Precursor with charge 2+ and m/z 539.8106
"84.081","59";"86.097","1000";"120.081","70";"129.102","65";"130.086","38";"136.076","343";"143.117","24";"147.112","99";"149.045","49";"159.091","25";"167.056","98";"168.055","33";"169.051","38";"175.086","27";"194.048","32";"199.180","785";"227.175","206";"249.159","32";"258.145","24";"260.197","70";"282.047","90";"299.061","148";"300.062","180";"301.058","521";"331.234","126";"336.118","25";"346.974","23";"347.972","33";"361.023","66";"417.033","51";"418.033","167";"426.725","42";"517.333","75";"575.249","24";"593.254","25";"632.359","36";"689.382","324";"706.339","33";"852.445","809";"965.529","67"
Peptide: LLYGDSVALK, 99%
Modified residues: none
Elemental formula: C50H83N11O15
Matched intensity: 70%
Bond coverage: 8 of 9
Protein: Murein L,D-transpeptidase YcbB/YkuD (SAMN05444388_101617, A0A1M5GY55)
Protein positions: 530-539
Taxon: Flavobacterium johnsoniae
Precursor neutral mass: 1077.607 Da
Annotation: y1 = 147.112, y2 = 260.197, y3 = 331.234, y5 = 517.333, y6 = 632.359, y7 = 689.382, y8 = 852.445, y8++ = 426.725, y9 = 965.529, b2 = 227.175, y1-H2O = 129.102, y1-NH3 = 130.086, a2 = 199.180, internal SVA = 258.145, internal YGD = 336.118, Imm-K-NH3 = 84.081, Imm-L/I = 86.097, Imm-Y = 136.076

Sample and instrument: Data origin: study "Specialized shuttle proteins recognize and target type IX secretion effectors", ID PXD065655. The sample originates from Flavobacterium johnsoniae. Conditions of this sample: strain: CJ1827 (streptomycin-resistant derivative of ATCC 17061); material: cell lysate; medium: Casitone Yeast Extract (CYE); extract: anti-GFP co-immunoprecipitation after DSSO cross-linking. Protein digestion was performed with trypsin. MS/MS acquired on Q Exactive Plus. Peaks come from MaxQuant's processed lists, in which most multiply charged fragments are given as 1+.